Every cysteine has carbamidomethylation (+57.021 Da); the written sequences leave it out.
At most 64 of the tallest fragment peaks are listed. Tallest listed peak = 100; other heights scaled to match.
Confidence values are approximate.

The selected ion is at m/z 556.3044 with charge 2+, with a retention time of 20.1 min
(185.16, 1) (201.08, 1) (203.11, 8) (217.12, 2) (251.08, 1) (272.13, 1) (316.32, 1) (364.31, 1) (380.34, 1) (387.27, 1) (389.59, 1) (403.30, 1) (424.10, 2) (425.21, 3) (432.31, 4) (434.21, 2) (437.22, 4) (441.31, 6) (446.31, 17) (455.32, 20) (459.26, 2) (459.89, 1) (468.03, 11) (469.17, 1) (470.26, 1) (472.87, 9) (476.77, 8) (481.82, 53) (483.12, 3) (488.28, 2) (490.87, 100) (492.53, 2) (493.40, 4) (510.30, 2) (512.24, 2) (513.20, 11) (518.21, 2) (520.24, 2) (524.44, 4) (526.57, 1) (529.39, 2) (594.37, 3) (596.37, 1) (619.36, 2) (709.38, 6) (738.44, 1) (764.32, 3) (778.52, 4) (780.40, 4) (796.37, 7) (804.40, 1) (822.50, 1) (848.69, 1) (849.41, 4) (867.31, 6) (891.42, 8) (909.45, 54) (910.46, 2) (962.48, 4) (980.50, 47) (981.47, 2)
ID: LHLETDSLAL
Estimated confidence: confident
PTMs: none
Theoretical neutral mass: 1110.5921 Da
Bonds covered: 6 of 9
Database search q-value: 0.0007
Termini: one end was not made by the enzyme
Ion assignments:
m/z 203.11: y2
m/z 446.31: b8-H2O^2
m/z 455.32: b8^2
m/z 481.82: b9-H2O^2
m/z 490.87: b9^2 or y9-H2O^2
m/z 493.40: b4
m/z 594.37: b5
m/z 619.36: y6
m/z 709.38: b6
m/z 796.37: b7
m/z 891.42: b8-H2O
m/z 909.45: b8
m/z 910.46: b8 isotope
m/z 962.48: b9-H2O
m/z 980.50: b9
m/z 981.47: b9 isotope

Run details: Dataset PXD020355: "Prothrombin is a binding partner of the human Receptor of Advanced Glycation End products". The sample was sourced from Homo sapiens. The study searched for new binding partners of the receptor for advanced glycation end products (RAGE) in human plasma. It used pull-down assays with the RAGE ectodomain, separated the bound proteins by SDS-PAGE, and identified excised gel bands by LC-MS/MS. Each run is one gel spot or band from a pull-down experiment. The sample: material: plasma; extract: pull-down eluate, SDS-PAGE gel band, trypsin and chymotrypsin in-gel digest; fraction: gel spot 5. The proteins had been digested by trypsin. Setup: LTQ Orbitrap, CID. The fragment scans are low resolution (about ±0.5 m/z).